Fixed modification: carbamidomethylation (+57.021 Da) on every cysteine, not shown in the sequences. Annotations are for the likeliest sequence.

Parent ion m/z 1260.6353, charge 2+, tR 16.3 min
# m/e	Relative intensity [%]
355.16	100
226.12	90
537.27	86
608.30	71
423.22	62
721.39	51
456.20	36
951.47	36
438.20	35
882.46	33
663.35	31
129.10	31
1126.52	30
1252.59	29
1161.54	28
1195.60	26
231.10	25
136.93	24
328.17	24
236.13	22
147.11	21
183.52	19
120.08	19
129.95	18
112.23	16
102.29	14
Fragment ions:
mz,ion
355.16,PQE internal
226.12,PQ internal
537.27,y4
608.30,y5
423.22,y3
721.39,y6
951.47,y8
882.46,b8
663.35,b13²⁺
129.10,y1-H2O
1195.60,y10
231.10,ET internal
147.11,y1
120.08,imm. F
Proposed sequence: KAPQETLNGGITDMLTELANFEK, 90%
Error: -0.7 ppm | Intensity explained: 70% | Backbone bonds with an ion: 8 of 22 | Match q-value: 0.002 | Stretches of unproven order: K1-N8, G9-D13, M14-L15, T16-E17, F21-E22

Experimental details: The sample: material: cells. Digest: trypsin. For these measurements the instrument was Orbitrap Fusion Lumos.